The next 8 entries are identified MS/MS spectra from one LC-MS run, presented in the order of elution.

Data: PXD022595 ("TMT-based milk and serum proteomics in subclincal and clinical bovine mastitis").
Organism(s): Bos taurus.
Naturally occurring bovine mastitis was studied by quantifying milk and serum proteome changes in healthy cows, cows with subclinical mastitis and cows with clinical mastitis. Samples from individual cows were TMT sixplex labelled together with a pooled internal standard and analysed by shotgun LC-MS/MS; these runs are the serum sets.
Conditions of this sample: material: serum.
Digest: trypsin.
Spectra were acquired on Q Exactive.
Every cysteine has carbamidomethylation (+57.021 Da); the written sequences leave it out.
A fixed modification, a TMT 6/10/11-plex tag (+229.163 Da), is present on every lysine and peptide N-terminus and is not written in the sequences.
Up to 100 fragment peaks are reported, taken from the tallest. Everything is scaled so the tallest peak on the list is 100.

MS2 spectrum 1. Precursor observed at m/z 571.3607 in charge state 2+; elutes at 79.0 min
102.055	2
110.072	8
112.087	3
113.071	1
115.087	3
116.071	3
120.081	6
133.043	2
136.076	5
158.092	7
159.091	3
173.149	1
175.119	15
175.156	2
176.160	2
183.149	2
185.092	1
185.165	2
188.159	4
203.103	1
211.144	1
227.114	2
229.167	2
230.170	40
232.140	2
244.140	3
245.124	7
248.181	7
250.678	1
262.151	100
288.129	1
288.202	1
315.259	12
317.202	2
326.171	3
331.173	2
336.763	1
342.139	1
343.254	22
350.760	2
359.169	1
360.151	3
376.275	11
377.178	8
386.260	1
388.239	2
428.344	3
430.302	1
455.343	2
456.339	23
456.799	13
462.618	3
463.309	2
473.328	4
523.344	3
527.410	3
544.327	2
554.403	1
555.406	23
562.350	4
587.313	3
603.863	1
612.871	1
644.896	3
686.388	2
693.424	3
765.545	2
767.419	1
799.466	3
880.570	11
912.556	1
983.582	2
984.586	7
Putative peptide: IIVPLN[+0.9840]SR - very high
Molecular formula: C49[13C]4H93N12[15N]O14
Theoretical neutral mass: 1140.7069 Da
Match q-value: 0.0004
Protein: Joining chain of multimeric IgA and IgM (JCHAIN, A0AAA9SFD8)
Measured neutral mass: 1140.707 Da
Stretches of unproven order: P4-L5
Peaks accounted for: 112.087 imm R-NH3, 158.092 y1-NH3+, 175.119 y1+, 183.149 int. PL-CO, 211.144 int. PL, 230.170 intact tag, 244.140 y2-H2O+, 245.124 y2-NH3+, 262.151 y2+, 315.259 a1+, 326.171 int. PLN[+0.9840], 343.254 b1+, 359.169 y3-H2O+, 360.151 y3-NH3+, 377.178 y3+, 428.344 a2+, 456.339 b2+, 527.410 a3+, 555.406 b3+, 562.350 parent-H2O++, 587.313 y5+, 686.388 y6+, 765.545 b5+, 799.466 y7+, 880.570 b6+

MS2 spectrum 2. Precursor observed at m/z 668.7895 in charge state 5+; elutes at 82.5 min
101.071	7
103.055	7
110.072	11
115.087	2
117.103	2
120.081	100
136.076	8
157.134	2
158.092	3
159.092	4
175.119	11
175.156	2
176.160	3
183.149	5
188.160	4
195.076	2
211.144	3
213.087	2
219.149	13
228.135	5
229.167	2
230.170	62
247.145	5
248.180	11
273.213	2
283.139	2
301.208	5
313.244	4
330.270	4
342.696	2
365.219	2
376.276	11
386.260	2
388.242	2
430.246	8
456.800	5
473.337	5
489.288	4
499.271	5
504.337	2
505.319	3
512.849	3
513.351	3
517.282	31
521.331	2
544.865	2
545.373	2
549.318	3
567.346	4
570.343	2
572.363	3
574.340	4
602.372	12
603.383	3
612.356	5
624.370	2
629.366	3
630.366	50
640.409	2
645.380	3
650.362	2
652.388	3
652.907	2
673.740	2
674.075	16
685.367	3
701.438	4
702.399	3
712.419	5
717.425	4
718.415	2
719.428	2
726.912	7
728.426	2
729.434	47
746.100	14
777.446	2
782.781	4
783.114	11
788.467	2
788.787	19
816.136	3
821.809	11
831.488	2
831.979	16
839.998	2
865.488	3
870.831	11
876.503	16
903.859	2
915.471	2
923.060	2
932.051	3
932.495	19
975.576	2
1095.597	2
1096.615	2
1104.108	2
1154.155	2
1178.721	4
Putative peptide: AESLVFVQTDKPIYKPGQTVQFR with an M+1 precursor - very high
Molecular formula: C146[13C]12H251N34[15N]3O41
Theoretical neutral mass: 3337.9007 Da
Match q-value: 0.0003
Protein: Pregnancy zone protein (LOC506828, F1MJK3)
Measured neutral mass: 3338.911 Da (M+1 peak)
Stretches of unproven order: P12-I13, P16-Q18, V20-F22
Peaks accounted for: 101.071 imm Q, 120.081 imm F, 136.076 imm Y, 158.092 y1-NH3+, 175.119 y1+, 183.149 int. PI-CO, 211.144 int. PI, 219.149 int. VF-CO, 228.135 int. VQ, 230.170 intact tag, 247.145 int. VF, 273.213 a1+, 283.139 int. PGQ, 301.208 b1+, 430.246 b2+, 489.288 a3+, 499.271 b3-H2O+, 517.282 b3+, 521.331 int. YK, 549.318 y4+, 570.343 int. DKP, 574.340 int. TDK, 602.372 a4+, 612.356 b4-H2O+, 630.366 b4+, 645.380 y9++, 650.362 y5+, 674.075 y13+++, 701.438 a5+, 702.399 int. QTDK, 712.419 y14+++, 726.912 y10++, 729.434 b5+, 746.100 y15+++, 788.787 y16+++, 821.809 y17+++, 831.979 y12++, 870.831 y18+++, 876.503 b6+, 903.859 y19+++, 915.471 y8-NH3+, 932.495 y8+, 975.576 b7+

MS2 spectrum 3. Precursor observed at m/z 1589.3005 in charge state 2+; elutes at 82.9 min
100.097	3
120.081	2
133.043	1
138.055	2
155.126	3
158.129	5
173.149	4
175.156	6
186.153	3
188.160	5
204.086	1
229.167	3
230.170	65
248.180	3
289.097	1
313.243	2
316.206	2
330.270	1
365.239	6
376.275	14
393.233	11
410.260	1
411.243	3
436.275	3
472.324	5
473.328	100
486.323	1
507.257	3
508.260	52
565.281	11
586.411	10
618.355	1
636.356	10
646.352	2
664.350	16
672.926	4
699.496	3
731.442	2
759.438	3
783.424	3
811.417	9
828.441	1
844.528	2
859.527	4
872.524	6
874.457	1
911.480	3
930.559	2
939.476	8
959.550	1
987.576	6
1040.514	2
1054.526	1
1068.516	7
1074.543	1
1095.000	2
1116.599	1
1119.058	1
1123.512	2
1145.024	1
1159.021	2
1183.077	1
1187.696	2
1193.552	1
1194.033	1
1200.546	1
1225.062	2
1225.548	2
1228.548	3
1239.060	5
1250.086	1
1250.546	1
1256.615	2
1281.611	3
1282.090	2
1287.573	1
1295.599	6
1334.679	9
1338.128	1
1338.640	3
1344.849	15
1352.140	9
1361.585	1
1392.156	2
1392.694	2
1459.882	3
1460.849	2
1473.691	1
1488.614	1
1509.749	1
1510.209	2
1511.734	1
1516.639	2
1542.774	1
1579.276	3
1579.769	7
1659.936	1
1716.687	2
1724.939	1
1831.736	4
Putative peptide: YN[+0.9840]GVFQECCQAEDKGACLLPK with an M+2 precursor - high
Molecular formula: C129[13C]12H222N31[15N]3O42S3
Theoretical neutral mass: 3174.5757 Da
Protein: Albumin (ALB, P02769)
Measured neutral mass: 3176.586 Da (M+2 peak)
Stretches of unproven order: C9-Q10, A11-E12
Peaks accounted for: 120.081 imm F, 133.043 imm C(cam), 230.170 intact tag, 289.097 int. CQ, 365.239 a1+, 376.275 y1+, 393.233 b1+, 473.328 y2+, 486.323 int. KGA, 508.260 b2+, 565.281 b3+, 586.411 y3+, 636.356 a4+, 646.352 int. KGAC, 664.350 b4+, 699.496 y4+, 783.424 a5+, 811.417 b5+, 859.527 y5+, 911.480 a6+, 930.559 y6+, 939.476 b6+, 987.576 y7+, 1054.526 y14++, 1068.516 b7+, 1095.000 b14++, 1119.058 y15++, 1123.512 b15++, 1159.021 b16++, 1183.077 y16++, 1200.546 a8+, 1228.548 b8+, 1239.060 b17++, 1256.615 y17++, 1295.599 b18++, 1334.679 y19++, 1344.849 y8+, 1352.140 b19++, 1392.156 y20++, 1459.882 y9+, 1516.639 b10+, 1579.276 parent-H2O++, 1579.769 parent-NH3++, 1659.936 y11+, 1716.687 b12+, 1831.736 b13+

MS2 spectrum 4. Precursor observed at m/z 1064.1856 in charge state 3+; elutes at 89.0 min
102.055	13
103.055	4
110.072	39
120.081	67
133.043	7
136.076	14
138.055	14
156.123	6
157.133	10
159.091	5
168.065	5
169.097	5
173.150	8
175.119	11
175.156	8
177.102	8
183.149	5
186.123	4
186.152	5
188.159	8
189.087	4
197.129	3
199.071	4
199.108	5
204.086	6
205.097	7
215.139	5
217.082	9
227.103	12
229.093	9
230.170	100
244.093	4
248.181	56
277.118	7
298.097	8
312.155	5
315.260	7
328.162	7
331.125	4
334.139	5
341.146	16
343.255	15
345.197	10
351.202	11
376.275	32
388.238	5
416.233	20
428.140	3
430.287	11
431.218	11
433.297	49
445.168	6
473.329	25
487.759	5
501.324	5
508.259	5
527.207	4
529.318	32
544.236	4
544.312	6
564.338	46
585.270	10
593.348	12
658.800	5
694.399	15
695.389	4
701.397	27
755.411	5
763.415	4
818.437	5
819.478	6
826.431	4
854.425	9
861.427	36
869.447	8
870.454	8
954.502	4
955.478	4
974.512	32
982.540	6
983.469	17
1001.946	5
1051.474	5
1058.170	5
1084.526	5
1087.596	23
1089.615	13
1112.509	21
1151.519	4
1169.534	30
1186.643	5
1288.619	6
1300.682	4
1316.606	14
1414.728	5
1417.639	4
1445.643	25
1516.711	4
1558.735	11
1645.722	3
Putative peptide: LSYTCEEGFEISENNVIICHMGK with an M+2 precursor - high
Molecular formula: C132[13C]8H220N32[15N]2O44S3
Theoretical neutral mass: 3187.5394 Da
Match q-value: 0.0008
Protein: Complement factor H (CFH, Q28085)
Measured neutral mass: 3189.535 Da (M+2 peak)
Stretches of unproven order: S12-V16
Peaks accounted for: 102.055 imm E, 110.072 imm H, 120.081 imm F, 133.043 imm C(cam), 136.076 imm Y, 177.102 int. GF-CO, 189.087 int. SE-CO, 199.071 int. SE-H2O, 205.097 int. GF, 217.082 int. SE, 229.093 int. NN, 230.170 intact tag, 244.093 int. EN, 277.118 int. FE, 298.097 int. CH, 315.260 a1+, 328.162 int. NNV, 331.125 int. SEN, 334.139 int. EGF, 343.255 b1+, 351.202 y4++, 376.275 y1+, 430.287 b2+, 431.218 y5++, 433.297 y2+, 445.168 int. SENN, 487.759 y6++, 564.338 y3+, 593.348 b3+, 694.399 b4+, 701.397 y4+, 826.431 a5+, 854.425 b5+, 861.427 y5+, 955.478 a6+, 974.512 y6+, 983.469 b6+, 1087.596 y7+, 1112.509 b7+, 1151.519 b8-H2O+, 1169.534 b8+, 1316.606 b9+, 1445.643 b10+, 1558.735 b11+

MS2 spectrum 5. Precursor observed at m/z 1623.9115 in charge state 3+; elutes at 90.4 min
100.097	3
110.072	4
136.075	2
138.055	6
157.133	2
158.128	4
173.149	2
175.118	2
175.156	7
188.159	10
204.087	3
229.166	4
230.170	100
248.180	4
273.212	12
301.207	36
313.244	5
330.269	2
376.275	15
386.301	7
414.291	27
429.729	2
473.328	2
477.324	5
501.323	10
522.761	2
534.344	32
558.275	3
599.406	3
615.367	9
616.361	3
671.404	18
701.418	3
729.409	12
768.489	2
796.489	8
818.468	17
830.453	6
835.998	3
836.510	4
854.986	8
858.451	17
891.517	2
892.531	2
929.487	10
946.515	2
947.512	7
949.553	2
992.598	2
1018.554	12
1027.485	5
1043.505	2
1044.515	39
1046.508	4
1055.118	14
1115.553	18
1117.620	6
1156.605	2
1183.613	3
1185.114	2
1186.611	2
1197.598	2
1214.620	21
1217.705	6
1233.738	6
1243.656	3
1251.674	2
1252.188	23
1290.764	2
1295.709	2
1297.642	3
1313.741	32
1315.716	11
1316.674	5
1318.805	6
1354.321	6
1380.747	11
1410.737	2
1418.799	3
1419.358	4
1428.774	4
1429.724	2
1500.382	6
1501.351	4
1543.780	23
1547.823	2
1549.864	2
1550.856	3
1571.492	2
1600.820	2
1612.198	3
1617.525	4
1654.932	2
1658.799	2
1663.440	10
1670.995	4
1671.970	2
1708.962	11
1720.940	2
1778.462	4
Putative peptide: AISNNEADAVTLDGGLVYEAGLKPNNLKPVVAEFHGTK with an M+1 precursor - very high
Molecular formula: C207[13C]16H359N51[15N]4O65
Theoretical neutral mass: 4867.6895 Da
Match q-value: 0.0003
Protein: Serotransferrin (TF, Q29443)
Measured neutral mass: 4868.713 Da (M+1 peak)
Stretches of unproven order: T11-D13, G14-V17, Y18-E19, G21-L22, P24-L27, P29-V30
Peaks accounted for: 110.072 imm H, 136.075 imm Y, 230.170 intact tag, 273.212 a1+, 301.207 b1+, 376.275 y1+, 386.301 a2+, 414.291 b2+, 473.328 a3+, 477.324 y2+, 501.323 b3+, 534.344 y3+, 599.406 int. AGLK, 615.367 b4+, 671.404 y4+, 701.418 a5+, 729.409 b5+, 796.489 int. PNNLK, 818.468 y5+, 830.453 a6+, 835.998 y11++, 858.451 b6+, 929.487 b7+, 947.512 y6+, 1018.554 y7+, 1027.485 b8-NH3+, 1044.515 b8+, 1055.118 y15++, 1115.553 b9+, 1117.620 y8+, 1197.598 b10-NH3+, 1214.620 b10+, 1233.738 y16++, 1313.741 y10+, 1318.805 y18++, 1354.321 y19++, 1380.747 b23++, 1410.737 b12-H2O+, 1500.382 y21++, 1543.780 b13+, 1654.932 y25-NH3++, 1670.995 y11+

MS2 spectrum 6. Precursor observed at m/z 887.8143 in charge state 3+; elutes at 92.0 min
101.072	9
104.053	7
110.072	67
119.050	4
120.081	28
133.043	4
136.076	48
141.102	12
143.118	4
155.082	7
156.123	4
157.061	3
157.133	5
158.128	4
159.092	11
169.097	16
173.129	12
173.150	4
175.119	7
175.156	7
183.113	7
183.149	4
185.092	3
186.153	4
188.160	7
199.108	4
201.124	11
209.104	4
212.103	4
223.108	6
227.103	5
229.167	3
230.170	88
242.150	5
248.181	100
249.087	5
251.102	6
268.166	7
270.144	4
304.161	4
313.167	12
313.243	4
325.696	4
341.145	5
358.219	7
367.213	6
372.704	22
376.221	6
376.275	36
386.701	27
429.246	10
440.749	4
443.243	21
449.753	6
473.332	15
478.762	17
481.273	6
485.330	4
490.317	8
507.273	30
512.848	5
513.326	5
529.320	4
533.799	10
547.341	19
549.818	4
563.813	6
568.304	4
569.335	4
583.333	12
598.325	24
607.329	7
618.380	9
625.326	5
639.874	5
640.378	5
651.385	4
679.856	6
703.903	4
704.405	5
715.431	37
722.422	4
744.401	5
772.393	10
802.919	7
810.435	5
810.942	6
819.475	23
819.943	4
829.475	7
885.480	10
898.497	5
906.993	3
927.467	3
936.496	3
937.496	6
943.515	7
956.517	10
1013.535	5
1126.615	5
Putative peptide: GGHSGFLAGLSYLDLNNPAGNK with an M+1 precursor - very high
Molecular formula: C113[13C]8H188N30[15N]2O35
Theoretical neutral mass: 2659.4124 Da
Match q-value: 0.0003
Protein: Complement component C7 (C7, Q29RQ1)
Measured neutral mass: 2660.421 Da (M+1 peak)
Stretches of unproven order: G1-H3, Y12-D14
Peaks accounted for: 110.072 imm H, 120.081 imm F, 136.076 imm Y, 141.102 int. PA-CO, 169.097 int. PA, 173.129 int. LS-CO, 183.113 int. LS-H2O, 201.124 int. LS, 212.103 int. NP, 223.108 int. SY-CO, 230.170 intact tag, 242.150 int. LAG, 251.102 int. SY, 304.161 b5-H2O++, 313.167 b5++, 358.219 y5++, 376.275 y1+, 386.701 b6++, 443.243 b7++, 478.762 b8++, 481.273 b3+, 490.317 y2+, 507.273 b9++, 547.341 y3+, 563.813 b10++, 568.304 b4+, 598.325 b11-H2O++, 607.329 b11++, 618.380 y4+, 625.326 b5+, 679.856 b12-H2O++, 715.431 y5+, 744.401 a6+, 772.393 b6+, 802.919 b14++, 829.475 y6+, 885.480 b7+, 943.515 y7+, 956.517 b8+, 1013.535 b9+, 1126.615 b10+

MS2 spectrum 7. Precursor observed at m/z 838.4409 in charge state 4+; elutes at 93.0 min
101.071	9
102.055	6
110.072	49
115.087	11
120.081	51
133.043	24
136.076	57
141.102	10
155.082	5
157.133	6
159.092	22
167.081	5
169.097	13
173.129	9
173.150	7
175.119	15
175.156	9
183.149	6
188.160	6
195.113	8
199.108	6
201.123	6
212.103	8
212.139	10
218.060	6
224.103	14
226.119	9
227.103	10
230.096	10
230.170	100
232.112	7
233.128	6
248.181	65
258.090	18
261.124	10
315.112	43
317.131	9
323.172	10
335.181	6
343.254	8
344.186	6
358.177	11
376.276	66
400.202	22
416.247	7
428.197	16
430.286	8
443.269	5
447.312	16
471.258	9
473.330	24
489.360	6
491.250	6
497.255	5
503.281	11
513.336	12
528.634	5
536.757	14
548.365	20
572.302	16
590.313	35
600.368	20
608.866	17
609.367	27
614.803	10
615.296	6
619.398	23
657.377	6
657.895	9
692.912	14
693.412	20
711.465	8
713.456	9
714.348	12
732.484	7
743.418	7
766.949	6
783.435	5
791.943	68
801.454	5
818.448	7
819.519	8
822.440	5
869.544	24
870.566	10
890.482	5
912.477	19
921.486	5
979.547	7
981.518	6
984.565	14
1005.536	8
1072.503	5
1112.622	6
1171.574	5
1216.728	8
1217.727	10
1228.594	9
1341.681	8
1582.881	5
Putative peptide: WSSPPQCVGLPCGLPPYIQN[+0.9840]GVISHK - very high
Molecular formula: C146[13C]8H238N36[15N]2O41S2
Theoretical neutral mass: 3349.7357 Da
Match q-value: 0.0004
Protein: Complement factor H (CFH, A0AAA9TIA3)
Measured neutral mass: 3349.734 Da
Stretches of unproven order: P4-Q6, P11-L14, P16-I18, G21-V22
Peaks accounted for: 101.071 imm Q, 110.072 imm H, 133.043 imm C(cam), 136.076 imm Y, 159.092 imm W, 230.170 intact tag, 315.112 int. PCG, 323.172 int. PPQ, 358.177 int. PPY, 376.276 y1+, 416.247 b1+, 428.197 int. GLPC, 471.258 int. LPPY, 503.281 b2+, 513.336 y2+, 572.302 b3-H2O+, 590.313 b3+, 600.368 y3+, 713.456 y4+, 714.348 int. PPYIQN[+0.9840], 743.418 y11++, 783.435 y12-NH3++, 791.943 y12++, 869.544 y6+, 912.477 b6+, 984.565 y7+, 1005.536 y16++, 1072.503 b7+, 1112.622 y8+, 1171.574 b8+, 1228.594 b9+, 1341.681 b10+, 1582.881 y12+

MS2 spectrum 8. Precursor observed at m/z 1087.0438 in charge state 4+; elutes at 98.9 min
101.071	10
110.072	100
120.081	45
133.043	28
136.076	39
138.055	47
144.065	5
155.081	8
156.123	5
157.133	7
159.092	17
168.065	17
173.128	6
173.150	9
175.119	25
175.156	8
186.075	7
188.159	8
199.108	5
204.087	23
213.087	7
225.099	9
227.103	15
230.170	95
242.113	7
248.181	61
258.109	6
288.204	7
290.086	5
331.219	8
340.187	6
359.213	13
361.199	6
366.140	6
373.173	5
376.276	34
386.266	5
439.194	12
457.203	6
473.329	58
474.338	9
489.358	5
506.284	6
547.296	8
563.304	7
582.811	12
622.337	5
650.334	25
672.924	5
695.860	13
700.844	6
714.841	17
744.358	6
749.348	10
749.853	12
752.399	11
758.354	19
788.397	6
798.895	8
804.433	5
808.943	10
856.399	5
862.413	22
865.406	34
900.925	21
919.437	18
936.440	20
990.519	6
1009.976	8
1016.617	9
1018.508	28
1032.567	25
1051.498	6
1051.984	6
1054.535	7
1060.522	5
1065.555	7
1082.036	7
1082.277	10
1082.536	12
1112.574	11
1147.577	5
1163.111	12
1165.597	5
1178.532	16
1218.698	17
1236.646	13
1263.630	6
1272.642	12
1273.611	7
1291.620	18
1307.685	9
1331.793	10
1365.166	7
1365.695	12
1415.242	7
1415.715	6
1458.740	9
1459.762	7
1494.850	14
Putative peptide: EFGSPDGVCLHSVDAAFTCPGSSQLYIMAGQKLWR with an M+2 precursor - very high
Molecular formula: C187[13C]8H298N48[15N]2O56S3
Theoretical neutral mass: 4342.1379 Da
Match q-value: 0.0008
Protein: Hemopexin (HPX, Q3SZV7)
Measured neutral mass: 4344.146 Da (M+2 peak)
Stretches of unproven order: P5-D6, V13-D14, P20-L25, M28-A29, G30-L33
Peaks accounted for: 101.071 imm Q, 110.072 imm H, 120.081 imm F, 133.043 imm C(cam), 136.076 imm Y, 155.081 int. PG, 159.092 imm W, 175.119 y1+, 213.087 int. PD, 225.099 int. HS, 230.170 intact tag, 242.113 int. GSP, 258.109 int. DAA, 331.219 a1+, 359.213 b1+, 361.199 y2+, 373.173 int. SVDA, 439.194 int. HSVD, 457.203 int. PGSSQ, 506.284 b2+, 563.304 b3+, 622.337 a4+, 650.334 b4+, 714.841 b11++, 749.348 b12-H2O++, 749.853 b12-H2O++ isotope, 758.354 b12++, 798.895 b13-H2O++, 856.399 b14-H2O++, 862.413 b6+, 865.406 b14++, 900.925 b15++, 919.437 b7+, 936.440 b16++, 1009.976 b17++, 1016.617 y6+, 1018.508 b8+, 1032.567 y16++, 1051.498 b18-H2O++, 1082.036 parent-H2O++++, 1082.277 parent-NH3++++, 1082.536 parent-NH3++++ isotope, 1112.574 y17++, 1163.111 y18++, 1178.532 b9+, 1218.698 y8+, 1236.646 y19++, 1263.630 y20-NH3++, 1273.611 b10-H2O+, 1291.620 b10+, 1307.685 y21++, 1331.793 y9+, 1494.850 y10+